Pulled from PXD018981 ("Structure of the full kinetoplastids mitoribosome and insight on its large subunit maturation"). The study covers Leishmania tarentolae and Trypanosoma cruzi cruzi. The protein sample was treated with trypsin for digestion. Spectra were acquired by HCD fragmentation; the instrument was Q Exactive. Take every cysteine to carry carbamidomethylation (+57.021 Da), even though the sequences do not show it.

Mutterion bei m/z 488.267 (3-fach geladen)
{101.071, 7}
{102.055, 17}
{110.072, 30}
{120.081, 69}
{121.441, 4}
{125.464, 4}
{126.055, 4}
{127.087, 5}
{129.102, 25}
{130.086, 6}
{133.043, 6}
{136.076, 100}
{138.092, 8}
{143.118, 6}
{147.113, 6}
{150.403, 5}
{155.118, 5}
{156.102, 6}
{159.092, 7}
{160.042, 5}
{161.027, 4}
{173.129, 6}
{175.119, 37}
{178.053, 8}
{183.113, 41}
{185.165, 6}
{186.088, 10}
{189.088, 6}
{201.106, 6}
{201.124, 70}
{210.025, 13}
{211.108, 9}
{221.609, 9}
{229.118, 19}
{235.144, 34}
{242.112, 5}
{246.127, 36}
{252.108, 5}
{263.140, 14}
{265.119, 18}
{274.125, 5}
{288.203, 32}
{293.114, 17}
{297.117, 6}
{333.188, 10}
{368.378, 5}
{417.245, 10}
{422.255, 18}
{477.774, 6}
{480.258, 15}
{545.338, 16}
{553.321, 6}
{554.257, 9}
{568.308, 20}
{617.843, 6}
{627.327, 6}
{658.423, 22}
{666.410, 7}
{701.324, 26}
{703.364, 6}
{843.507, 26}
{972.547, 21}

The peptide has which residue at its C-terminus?
Arginine, R.

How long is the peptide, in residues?
12 residues.

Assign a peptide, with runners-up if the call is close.
EVVYEGQLKELR - 0.99

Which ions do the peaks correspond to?
immonium Q at 101.071, a1 at 102.055, immonium Y at 136.076, y1 at 175.119, int. GQ at 186.088, a2 at 201.124, b2-H2O at 211.108, b2 at 229.118, int. VY-CO at 235.144, int. VY at 263.140, int. YE-CO at 265.119, y2 at 288.203, int. YE at 293.114, y3 at 417.245, y7++ at 422.255, y8-H2O++ at 477.774, y4 at 545.338, y9++ at 568.308, y10++ at 617.843, y5 at 658.423, y7 at 843.507, y8 at 972.547

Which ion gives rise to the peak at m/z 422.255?
The m/z 422.255 peak is y7++, meaning the last 7 residues (GQLKELR), charge 2+.

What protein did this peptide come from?
Translation initiation factor IF-2, chloroplastic (LtaPh_2211900, A0A640KHR1, Leishmania tarentolae), residues 740 to 751.

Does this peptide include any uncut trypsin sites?
Uncut after K9; total 1.

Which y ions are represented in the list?
y1, y2, y3, y4, y5, y7, y8, y9 and y10.